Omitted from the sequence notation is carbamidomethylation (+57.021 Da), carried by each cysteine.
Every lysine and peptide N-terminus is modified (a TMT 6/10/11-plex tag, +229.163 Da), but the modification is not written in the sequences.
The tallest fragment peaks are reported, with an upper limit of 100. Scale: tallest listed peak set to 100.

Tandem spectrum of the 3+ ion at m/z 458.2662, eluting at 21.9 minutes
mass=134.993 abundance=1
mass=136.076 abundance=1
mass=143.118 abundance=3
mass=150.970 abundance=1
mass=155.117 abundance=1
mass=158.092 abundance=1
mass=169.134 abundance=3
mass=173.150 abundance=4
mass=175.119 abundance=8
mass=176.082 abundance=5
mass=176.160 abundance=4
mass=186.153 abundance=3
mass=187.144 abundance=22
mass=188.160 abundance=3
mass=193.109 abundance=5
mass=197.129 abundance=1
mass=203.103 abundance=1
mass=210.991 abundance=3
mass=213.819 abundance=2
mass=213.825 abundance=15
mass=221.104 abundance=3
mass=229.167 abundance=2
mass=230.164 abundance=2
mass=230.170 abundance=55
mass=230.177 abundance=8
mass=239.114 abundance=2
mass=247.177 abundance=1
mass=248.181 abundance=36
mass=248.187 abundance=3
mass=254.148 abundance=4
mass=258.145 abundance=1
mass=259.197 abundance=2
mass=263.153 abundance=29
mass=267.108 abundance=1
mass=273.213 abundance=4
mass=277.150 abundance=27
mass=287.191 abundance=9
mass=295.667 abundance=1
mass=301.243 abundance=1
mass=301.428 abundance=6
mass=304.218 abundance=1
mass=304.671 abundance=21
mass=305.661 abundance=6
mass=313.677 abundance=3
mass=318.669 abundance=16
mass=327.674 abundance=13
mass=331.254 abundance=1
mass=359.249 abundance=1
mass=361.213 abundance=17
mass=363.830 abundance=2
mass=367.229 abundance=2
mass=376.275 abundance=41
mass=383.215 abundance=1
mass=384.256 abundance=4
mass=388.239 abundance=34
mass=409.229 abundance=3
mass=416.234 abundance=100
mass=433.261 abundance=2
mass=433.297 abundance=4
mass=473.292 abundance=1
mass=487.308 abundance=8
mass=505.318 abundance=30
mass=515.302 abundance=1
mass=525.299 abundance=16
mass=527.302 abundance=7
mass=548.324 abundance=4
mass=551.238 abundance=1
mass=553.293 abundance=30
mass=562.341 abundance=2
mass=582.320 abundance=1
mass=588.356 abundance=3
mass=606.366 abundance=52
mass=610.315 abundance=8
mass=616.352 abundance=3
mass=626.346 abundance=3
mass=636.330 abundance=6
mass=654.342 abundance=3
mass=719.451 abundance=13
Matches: {"GEHTLTEK": "99%"}
Intensity explained: 63%
Bond coverage: 7 of 7
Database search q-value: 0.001
Protein: Multiple epidermal growth factor-like domains protein 6 (Megf6, Q80V70)
Protein positions: 503-510
Taxon: Mus musculus
Residues whose order the peaks leave open: none
Ions assigned: 221.104: int(HT-H2O), 230.170: tag ion, 239.114: int(HT), 259.197: a1, 267.108: int(EH), 277.150: b3^2, 287.191: b1, 318.669: b4-H2O^2, 327.674: b4^2, 359.249: y1-NH3, 376.275: y1, 388.239: a2, 416.234: b2, 487.308: y2-H2O, 505.318: y2, 525.299: a3, 553.293: b3, 588.356: y3-H2O, 606.366: y3, 626.346: a4, 636.330: b4-H2O, 654.342: b4, 719.451: y4

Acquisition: The biological material was derived from Mus musculus. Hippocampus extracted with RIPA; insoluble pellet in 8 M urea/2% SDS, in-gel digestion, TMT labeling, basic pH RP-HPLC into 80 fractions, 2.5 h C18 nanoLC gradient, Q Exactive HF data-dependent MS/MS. Recorded for this sample: run type: fraction series; material: hippocampus; time: 12 months of age; extract: RIPA-insoluble fraction (8 M urea, 2% SDS); tmt mix: wild type and N40K transgenic; fraction: 32. Peptides were produced with trypsin as the protease. Data were collected with HCD fragmentation on Q Exactive HF.